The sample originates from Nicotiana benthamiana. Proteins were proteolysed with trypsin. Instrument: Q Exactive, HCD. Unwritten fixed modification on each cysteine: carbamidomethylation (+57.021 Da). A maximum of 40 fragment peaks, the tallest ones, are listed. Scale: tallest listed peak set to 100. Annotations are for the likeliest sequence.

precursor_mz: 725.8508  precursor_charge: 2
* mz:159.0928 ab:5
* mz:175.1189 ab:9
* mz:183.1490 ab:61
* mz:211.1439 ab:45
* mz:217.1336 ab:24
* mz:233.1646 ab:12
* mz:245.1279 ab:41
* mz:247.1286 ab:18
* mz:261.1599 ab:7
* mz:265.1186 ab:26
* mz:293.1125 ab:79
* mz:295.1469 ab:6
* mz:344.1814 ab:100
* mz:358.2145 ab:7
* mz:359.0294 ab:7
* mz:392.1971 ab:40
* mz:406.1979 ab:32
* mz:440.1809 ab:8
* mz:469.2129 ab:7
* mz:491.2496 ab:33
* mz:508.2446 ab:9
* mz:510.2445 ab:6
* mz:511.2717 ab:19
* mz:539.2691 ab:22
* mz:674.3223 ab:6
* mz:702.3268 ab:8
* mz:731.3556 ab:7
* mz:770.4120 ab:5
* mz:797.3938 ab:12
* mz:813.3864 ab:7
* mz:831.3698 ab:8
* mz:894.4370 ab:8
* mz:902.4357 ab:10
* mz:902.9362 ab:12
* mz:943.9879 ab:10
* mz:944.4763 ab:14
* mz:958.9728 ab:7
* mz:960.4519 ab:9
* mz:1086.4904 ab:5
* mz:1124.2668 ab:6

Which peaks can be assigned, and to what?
[(183.1490, "internal PL-28"), (211.1439, "internal PL"), (217.1336, "internal PF-28"), (245.1279, "internal PF"), (247.1286, "y2"), (265.1186, "a2"), (293.1125, "b2"), (344.1814, "y3"), (358.2145, "internal FPL"), (392.1971, "internal PFF"), (406.1979, "b3"), (491.2496, "y4"), (539.2691, "internal PFFF"), (813.3864, "b6"), (960.4519, "b7")]

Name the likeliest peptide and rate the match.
{"YELYPFFFPLD": "firm"}